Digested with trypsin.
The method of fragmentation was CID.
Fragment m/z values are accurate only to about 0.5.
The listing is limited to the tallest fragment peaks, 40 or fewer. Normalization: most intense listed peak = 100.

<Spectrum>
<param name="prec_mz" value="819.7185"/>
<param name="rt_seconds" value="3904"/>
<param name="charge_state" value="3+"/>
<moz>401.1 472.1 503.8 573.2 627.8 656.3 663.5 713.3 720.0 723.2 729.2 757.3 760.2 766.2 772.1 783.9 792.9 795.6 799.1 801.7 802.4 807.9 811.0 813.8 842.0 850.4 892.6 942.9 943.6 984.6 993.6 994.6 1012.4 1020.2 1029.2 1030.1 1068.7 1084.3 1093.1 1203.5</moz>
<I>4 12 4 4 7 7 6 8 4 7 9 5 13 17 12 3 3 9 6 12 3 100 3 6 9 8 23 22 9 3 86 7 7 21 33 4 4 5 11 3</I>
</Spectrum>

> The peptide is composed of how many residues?
The peptide is 21 residues long.

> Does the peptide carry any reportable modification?
Affirmative: acetylation on the N-terminus.

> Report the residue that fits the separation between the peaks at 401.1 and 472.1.
The spacing of 71.0 matches alanine (A), whose residue mass is 71.0.

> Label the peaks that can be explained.
993.6 → y17++
1029.2 → y18++
892.6 → y15++
942.9 → y16++
1020.2 → y18-H2O++
766.2 → y20-H2O+++
472.1 → b4
772.1 → y20+++
1093.1 → y19++
795.6 → b14-H2O++
729.2 → y19+++
842.0 → y14++
850.4 → y7
627.8 → y10++
656.3 → b6-H2O
663.5 → y11++
813.8 → parent-H2O+++
757.3 → b7-H2O
720.0 → y12++
401.1 → b3
503.8 → y8++
1203.5 → b11
984.6 → y17-H2O++

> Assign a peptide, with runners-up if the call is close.
(ac)-TEQATTTDELAFTRPYGEQEK - secure

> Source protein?
Malate synthase A (aceB, P08997), residues 2 to 22.

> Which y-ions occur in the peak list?
y7, y8, y10, y11, y12, y14, y15, y16, y17, y18, y19 and y20.

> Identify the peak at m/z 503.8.
The peak at m/z 503.8 is y8++: the last 8 residues (RPYGEQEK), charge 2+.